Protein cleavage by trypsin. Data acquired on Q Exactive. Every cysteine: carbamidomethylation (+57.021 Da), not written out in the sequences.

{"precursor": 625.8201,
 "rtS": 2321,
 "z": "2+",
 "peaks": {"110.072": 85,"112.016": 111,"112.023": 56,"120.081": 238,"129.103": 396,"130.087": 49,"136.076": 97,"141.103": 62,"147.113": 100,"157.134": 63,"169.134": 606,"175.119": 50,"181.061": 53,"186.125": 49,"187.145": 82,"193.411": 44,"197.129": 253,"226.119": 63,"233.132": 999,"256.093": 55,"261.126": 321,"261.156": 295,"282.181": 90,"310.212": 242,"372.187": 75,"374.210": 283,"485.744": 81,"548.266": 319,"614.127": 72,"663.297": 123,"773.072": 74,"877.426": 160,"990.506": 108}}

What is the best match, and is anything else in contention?
M[Oxidation]LLTLDGTENK
Chance of being right: 99%
Runners-up: none found

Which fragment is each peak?
147.113 -> y1; 261.156 -> y2; 548.266 -> y5; 663.297 -> y6; 877.426 -> y8; 990.506 -> y9; 261.126 -> b2; 374.210 -> b3; 129.103 -> y1-H2O; 130.087 -> y1-NH3; 372.187 -> y3-H2O; 197.129 -> b2-CH4SO; 310.212 -> b3-CH4SO; 233.132 -> a2

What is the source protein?
Enolase (eno, S5ZXQ7, Treponema pedis), residues 93 to 103.

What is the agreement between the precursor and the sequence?
+2.6 ppm, based on a calculated m/z of 625.8185.

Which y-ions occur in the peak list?
y1, y2, y5, y6, y8 and y9.

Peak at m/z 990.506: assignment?
That's y9 at m/z 990.506, in other words the last 9 residues (LTLDGTENK), charge 1+.